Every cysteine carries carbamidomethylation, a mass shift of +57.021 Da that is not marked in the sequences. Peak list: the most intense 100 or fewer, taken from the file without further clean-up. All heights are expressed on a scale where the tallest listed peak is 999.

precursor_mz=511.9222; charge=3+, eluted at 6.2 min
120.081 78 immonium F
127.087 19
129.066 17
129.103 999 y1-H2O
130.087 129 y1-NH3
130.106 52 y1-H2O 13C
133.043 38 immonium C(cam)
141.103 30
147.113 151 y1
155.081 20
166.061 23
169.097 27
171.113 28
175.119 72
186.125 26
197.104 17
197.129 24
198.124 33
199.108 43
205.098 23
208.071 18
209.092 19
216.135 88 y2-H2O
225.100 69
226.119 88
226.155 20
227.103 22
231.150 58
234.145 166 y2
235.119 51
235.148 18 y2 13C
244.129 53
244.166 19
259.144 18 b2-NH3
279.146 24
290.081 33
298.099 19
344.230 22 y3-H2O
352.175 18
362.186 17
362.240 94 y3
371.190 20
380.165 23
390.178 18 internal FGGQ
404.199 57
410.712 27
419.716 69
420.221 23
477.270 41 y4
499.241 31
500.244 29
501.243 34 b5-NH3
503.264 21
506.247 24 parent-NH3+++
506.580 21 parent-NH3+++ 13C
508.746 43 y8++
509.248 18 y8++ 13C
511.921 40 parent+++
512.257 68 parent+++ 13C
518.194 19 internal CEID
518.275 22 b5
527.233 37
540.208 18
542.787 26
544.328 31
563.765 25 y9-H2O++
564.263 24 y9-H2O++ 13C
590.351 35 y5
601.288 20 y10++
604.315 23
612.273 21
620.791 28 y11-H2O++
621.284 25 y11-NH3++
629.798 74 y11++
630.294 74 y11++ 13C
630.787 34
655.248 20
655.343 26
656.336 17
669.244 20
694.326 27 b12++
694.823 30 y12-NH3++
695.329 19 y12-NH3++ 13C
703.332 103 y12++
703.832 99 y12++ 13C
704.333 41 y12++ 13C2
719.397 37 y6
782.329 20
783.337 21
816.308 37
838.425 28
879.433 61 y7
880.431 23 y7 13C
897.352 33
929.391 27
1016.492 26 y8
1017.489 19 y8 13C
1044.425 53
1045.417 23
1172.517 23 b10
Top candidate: KFGGQHCEIDKSK
How sure: 0.99
Monoisotopic mass: 1532.7406 Da; Bonds covered: 11 of 12; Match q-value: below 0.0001; Source protein: Urokinase-type plasminogen activator (PLAU, P00749); Residues: 56-68; Order not shown by the fragments: G4-Q5

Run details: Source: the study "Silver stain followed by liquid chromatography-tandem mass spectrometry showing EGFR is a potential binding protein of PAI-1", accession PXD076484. This sample is of Homo sapiens origin. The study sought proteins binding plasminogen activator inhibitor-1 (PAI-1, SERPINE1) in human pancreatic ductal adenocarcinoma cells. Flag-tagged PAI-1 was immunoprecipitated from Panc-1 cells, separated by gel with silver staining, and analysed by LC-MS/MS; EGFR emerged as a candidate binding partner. The sample: strain: Panc-1; material: pancreatic ductal adenocarcinoma cells; treatment: pull-down with bait Flag-PAI-1; extract: anti-Flag immunoprecipitate. Peptides were generated by digestion with trypsin. Recorded with HCD fragmentation (instrument: Q Exactive Plus).